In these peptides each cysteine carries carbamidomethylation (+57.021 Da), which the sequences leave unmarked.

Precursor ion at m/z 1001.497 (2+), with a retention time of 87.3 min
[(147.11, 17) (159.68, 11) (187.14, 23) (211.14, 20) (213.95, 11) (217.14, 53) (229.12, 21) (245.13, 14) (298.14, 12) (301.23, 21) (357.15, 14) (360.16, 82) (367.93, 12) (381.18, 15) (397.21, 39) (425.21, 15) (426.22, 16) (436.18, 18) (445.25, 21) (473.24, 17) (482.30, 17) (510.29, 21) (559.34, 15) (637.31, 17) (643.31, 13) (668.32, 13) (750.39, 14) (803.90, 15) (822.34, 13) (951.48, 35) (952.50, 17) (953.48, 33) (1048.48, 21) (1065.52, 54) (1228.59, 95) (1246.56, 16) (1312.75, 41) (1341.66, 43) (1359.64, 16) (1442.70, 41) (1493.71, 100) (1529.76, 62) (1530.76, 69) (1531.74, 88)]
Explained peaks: 147.11 -> y1 | 637.31 -> y5 | 750.39 -> y6 | 951.48 -> y8 | 1065.52 -> y9 | 1228.59 -> y10 | 1341.66 -> y11 | 1442.70 -> y12 | 1529.76 -> y13 | 245.13 -> b2 | 360.16 -> b3 | 473.24 -> b4 | 1048.48 -> y9-17 | 643.31 -> b6-18 | 217.14 -> a2 | 445.25 -> a4 | 229.12 -> int ID | 1530.76 -> y13 M+1
Hits:
* MIDLSTLYNSNIDDIFK, probability 99%
PTMs: none
Molecular formula: C89H140N20O30S
Cleavages seen: 11 of 16
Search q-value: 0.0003
Protein match: Putative lipoprotein (PBR_1426, D8DVY9)
Residues: 771-787
Taxon: Segatella baroniae
Neutral mass: 2000.979 Da

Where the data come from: Sample source (organism): Segatella baroniae B14. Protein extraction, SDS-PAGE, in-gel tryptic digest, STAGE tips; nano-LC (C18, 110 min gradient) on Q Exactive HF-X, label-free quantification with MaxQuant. Recorded for this sample: strain: B14; material: cells; medium: M2-B. The protease used was trypsin. Fragmentation was carried out by HCD.